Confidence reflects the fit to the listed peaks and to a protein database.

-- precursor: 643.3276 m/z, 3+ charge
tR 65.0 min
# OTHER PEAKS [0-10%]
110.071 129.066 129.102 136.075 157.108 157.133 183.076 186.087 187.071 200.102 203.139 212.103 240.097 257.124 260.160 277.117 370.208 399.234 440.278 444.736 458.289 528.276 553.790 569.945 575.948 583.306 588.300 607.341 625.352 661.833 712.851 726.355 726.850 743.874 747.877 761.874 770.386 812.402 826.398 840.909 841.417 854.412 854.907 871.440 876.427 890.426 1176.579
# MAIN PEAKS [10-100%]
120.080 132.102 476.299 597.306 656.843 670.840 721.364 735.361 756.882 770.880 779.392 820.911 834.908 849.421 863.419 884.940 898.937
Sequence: RLEEFGRFASFEAQGAL (secure)
Formula: C87H130N24O26; Calculated monoisotopic mass: 1926.9588 Da; Mass error: +1.1 ppm; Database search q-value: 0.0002; From protein: HLA class II histocompatibility antigen, DR alpha chain (HLA-DRA, P01903); Observed mass: 1926.961 Da; Residues whose order the peaks leave open: R1-E3, F5-R7, F8-A9, E12-A13
Explained peaks: imm F 120.080 | internal GA 129.066 | y1 132.102 | internal QG 186.087 | internal AQ 200.102 | y2 203.139 | internal AQG 257.124 | y3 260.160 | internal EF 277.117 | y4-H2O 370.208 | b3 399.234 | b7++ 444.736 | b4 528.276 | b9++ 553.790 | y6 588.300 | b10++ 597.306 | b11-H2O++ 661.833 | b11++ 670.840 | b12-H2O++ 726.355 | b12-NH3++ 726.850 | y7 735.361 | b13-H2O++ 761.874 | b13++ 770.880 | b14-NH3++ 826.398 | b14++ 834.908 | b15-H2O++ 854.412 | b15-NH3++ 854.907 | b15++ 863.419 | b7-NH3 871.440 | b16-NH3++ 890.426 | b16++ 898.937 | b10-NH3 1176.579

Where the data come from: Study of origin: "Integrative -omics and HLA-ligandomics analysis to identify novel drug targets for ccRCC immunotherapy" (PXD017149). Sample species: Homo sapiens. Conditions of this sample: material: tumor tissue; clinical group: clear cell renal cell carcinoma; extract: HLA class II peptides (Tü39 and L243 immunoprecipitation). Proteolytic digestion was not part of the sample preparation. Setup: LTQ Orbitrap, HCD.